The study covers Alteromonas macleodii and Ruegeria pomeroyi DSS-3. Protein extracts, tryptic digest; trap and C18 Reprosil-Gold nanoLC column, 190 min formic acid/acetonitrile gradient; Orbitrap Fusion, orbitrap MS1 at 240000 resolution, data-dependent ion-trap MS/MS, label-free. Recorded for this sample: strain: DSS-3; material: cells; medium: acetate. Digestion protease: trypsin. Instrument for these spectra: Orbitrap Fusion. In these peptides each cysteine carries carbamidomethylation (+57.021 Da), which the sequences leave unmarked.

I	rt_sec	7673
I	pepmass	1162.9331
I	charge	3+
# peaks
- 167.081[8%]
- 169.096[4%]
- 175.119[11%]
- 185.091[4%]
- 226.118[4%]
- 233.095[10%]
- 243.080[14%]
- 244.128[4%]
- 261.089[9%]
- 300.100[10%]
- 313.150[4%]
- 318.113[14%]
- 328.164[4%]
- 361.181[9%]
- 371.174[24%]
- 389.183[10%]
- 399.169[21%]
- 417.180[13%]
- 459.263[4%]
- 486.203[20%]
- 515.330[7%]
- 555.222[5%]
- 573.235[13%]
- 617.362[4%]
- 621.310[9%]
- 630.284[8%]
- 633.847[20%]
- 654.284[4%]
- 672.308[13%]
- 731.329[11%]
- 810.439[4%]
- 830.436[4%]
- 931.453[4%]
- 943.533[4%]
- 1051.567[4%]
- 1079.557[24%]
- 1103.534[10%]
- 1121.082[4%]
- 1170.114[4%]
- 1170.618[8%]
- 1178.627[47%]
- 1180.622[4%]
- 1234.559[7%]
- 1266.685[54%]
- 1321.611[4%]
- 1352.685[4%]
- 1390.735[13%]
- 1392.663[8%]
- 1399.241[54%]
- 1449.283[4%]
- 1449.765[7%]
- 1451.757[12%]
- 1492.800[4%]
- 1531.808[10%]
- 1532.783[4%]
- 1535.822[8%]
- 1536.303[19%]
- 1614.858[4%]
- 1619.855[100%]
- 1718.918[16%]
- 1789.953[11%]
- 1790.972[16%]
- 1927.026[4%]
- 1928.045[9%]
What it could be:
* EMGVSSVPTFIVANQHAVPGAQPPELWEQVIR | very likely
Elemental formula: C157H244N42O46S | Calculated mass: 3485.7766 Da | Error: +0.3 ppm | Bonds covered: 13 of 31 | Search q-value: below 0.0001 | Protein's organism: Ruegeria pomeroyi | Observed mass: 3485.777 Da | Order not fixed by the main ion series: E1-M2, S5-V7, P8-I11, V12-Q15, P19-Q22, P23-E25, L26-E28, Q29-I31
Peak annotations: 175.12 is y1, 226.12 is int(QP), 233.10 is a2, 243.08 is b2-H2O, 244.13 is int(GVS), 261.09 is b2, 300.10 is b3-H2O, 318.11 is b3, 389.18 is a4, 399.17 is b4-H2O, 417.18 is b4, 459.26 is int(PTFI), 486.20 is b5-H2O, 515.33 is y4, 573.24 is b6-H2O, 633.85 is y10²⁺, 672.31 is b7-H2O, 810.44 is y14²⁺, 943.53 is y7, 1170.11 is y21²⁺, 1170.62 is y21²⁺ iso1, 1266.69 is y10, 1390.74 is y25-NH3²⁺, 1399.24 is y25²⁺, 1535.82 is y28²⁺, 1619.86 is y14, 1718.92 is y15, 1789.95 is y16, 1927.03 is y17